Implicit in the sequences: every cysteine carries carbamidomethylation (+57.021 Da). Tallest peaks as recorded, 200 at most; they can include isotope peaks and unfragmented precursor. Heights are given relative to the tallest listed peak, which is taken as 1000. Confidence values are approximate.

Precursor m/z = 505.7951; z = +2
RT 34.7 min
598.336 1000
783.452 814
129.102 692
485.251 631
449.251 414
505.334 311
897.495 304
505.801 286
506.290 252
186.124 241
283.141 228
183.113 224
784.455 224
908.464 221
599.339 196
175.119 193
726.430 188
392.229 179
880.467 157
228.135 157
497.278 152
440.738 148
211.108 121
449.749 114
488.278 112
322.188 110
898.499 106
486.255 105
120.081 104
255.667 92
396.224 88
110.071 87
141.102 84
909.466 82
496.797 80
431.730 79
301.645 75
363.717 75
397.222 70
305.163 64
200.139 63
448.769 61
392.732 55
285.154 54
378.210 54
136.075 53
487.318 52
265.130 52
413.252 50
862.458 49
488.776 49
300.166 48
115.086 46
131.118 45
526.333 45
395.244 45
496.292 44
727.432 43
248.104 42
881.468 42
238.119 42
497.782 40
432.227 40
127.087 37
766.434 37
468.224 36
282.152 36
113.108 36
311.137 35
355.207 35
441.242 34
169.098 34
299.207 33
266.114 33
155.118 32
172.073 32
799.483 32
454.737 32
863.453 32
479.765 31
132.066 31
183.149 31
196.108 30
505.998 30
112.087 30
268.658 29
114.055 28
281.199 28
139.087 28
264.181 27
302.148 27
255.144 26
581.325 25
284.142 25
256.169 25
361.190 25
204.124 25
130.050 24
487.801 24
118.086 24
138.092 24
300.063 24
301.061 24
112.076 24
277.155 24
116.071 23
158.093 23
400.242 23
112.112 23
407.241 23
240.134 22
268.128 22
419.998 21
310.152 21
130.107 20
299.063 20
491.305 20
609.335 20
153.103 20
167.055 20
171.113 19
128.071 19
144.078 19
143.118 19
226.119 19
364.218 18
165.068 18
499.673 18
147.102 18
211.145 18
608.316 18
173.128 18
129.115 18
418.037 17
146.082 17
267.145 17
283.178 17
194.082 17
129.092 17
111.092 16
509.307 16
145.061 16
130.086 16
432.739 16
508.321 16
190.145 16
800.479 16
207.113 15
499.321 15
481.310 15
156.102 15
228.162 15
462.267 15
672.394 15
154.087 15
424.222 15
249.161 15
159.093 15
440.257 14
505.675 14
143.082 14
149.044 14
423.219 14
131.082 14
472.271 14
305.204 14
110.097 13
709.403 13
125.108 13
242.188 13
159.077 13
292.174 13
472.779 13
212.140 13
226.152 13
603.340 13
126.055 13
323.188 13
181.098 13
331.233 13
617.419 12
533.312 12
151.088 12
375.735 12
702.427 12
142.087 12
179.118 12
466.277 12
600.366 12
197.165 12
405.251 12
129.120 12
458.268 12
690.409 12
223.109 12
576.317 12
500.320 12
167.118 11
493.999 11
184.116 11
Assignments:
  175.119 y1+ +R
  322.188 y2+ +F
  485.251 y3+ +Y
  598.336 y4+ +I
  726.430 y5+ +K
  363.717 y5++
  783.452 y6+ +G
  392.229 y6++
  897.495 y7+ +N
  449.251 y7++
  228.135 b2+ +LN
  285.154 b3+ +G
  413.252 b4+ +K
  526.333 b5+ +I
  158.093 y1-NH3+
  305.163 y2-NH3+
  468.224 y3-NH3+
  709.403 y5-NH3+
  355.207 y5-NH3++
  880.467 y7-NH3+
  440.738 y7-NH3++
  211.108 b2-NH3+
  267.145 b3-H2O+
  268.128 b3-NH3+
  395.244 b4-H2O+
  396.224 b4-NH3+
  508.321 b5-H2O+
  509.307 b5-NH3+
  200.139 a2+
  497.278 p-NH3++
  144.078 internal-NG-CO
  172.073 internal-NG
  186.124 internal-GK
  242.188 internal-KI
  249.161 internal-IY-CO
  277.155 internal-IY
  299.207 internal-GKI
  300.166 internal-NGK
  311.137 internal-YF
  405.251 internal-KIY
  424.222 internal-IYF
  112.087 imm R-NH3
  120.081 imm F
  129.115 imm R
  136.075 imm Y
  323.188 y2+ isotope
  364.218 y5++ isotope
  392.732 y6++ isotope
  441.242 y7-NH3++ isotope
  449.749 y7++ isotope
  486.255 y3+ isotope
  497.782 p-NH3++ isotope
  599.339 y4+ isotope
  727.432 y5+ isotope
  784.455 y6+ isotope
  881.468 y7-NH3+ isotope
  898.499 y7+ isotope
Interpretation: LNGKIYFR, probability 99%
Mods: none | Theoretical neutral mass: 1009.5709 Da | Bond coverage: 7 of 7 | Protein match: Ribosome production factor 2 homolog (RPF2, Q9H7B2) | Location: 189-196 | Species: Homo sapiens | Observed mass: 1009.576 Da | Order taken from the database: none

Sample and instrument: Organism: Homo sapiens. Cell pellets lysed in CHAPS buffer; HLA-I complexes immunoprecipitated with W6/32 on magnetic protein A beads; acid elution, C18 cleanup, stepwise acetonitrile fractions pooled into three pools; nanoLC C18 90-min gradient, Orbitrap Exploris 480 DDA, HCD. Conditions of this sample: strain: BT245; material: cells; genotype: H3K27M knockout (mutant H3F3A allele disrupted); health: diffuse midline glioma, H3K27-altered; treatment: untreated; medium: tumour stem medium; extract: HLA class I immunoprecipitation (W6/32). Protease: none. Fragmentation was carried out by HCD, with Orbitrap Exploris 480 as the instrument.